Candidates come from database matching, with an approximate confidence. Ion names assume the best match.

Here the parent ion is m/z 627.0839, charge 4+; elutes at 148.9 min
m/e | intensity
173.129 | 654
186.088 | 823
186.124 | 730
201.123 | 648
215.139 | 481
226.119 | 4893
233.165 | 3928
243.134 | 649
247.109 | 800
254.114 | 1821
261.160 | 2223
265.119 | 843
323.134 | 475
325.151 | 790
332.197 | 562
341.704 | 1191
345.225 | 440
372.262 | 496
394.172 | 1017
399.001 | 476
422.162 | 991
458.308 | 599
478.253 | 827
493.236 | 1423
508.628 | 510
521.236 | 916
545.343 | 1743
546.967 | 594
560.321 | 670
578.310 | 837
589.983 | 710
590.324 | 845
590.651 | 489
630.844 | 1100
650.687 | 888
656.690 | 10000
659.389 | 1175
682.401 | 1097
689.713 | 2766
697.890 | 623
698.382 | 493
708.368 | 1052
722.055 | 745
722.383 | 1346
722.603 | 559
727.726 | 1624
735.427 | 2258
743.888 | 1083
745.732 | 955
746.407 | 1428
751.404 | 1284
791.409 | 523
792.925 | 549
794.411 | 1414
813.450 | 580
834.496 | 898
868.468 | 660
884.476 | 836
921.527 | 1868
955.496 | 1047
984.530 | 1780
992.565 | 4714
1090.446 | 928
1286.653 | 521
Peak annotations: 345.225 y3 | 458.308 y4 | 545.343 y5 | 682.401 y6 | 341.704 y6^2 | 868.468 y8 | 955.496 y9 | 478.253 y9^2 | 578.310 y11^2 | 508.628 y14^3 | 546.967 y15^3 | 884.476 y16^2 | 589.983 y16^3 | 984.530 y18^2 | 656.690 y18^3 | 689.713 y19^3 | 727.726 y20^3 | 751.404 y21^3 | 254.114 b3 | 325.151 b4 | 794.411 y7-NH3 | 521.236 b6-NH3 | 226.119 a3 | 173.129 int. SI-CO | 186.088 int. AN | 201.123 int. SI | 215.139 int. IE-CO | 243.134 int. IE
Suggested sequence: D[Dehydrated]GVANVSIEDRVISLSGEHSIIGR
Confidence: 85%
Competing matches: none
Modified residues: dehydration on D1
Monoisotopic mass: 2504.2983 Da
Mass error: +3.3 ppm
Share of listed intensity explained: 51%
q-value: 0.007
Source protein: Superoxide dismutase [Cu-Zn] (Sod1, P08228)
Protein positions: 93-116
Species: Mus musculus
Stretches of unproven order: D1-V3, S7-I8, R11-I13, S14-L15, G17-E18, I22-R24

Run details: The analysed material came from Mus musculus. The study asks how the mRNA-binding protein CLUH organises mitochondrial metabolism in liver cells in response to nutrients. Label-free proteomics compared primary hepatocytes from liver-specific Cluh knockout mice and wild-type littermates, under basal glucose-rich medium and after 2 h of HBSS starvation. The sample: material: primary hepatocytes; genotype: liver-specific Cluh knockout. Proteolysis was carried out with trypsin. Which instrument and fragmentation? Q Exactive and HCD.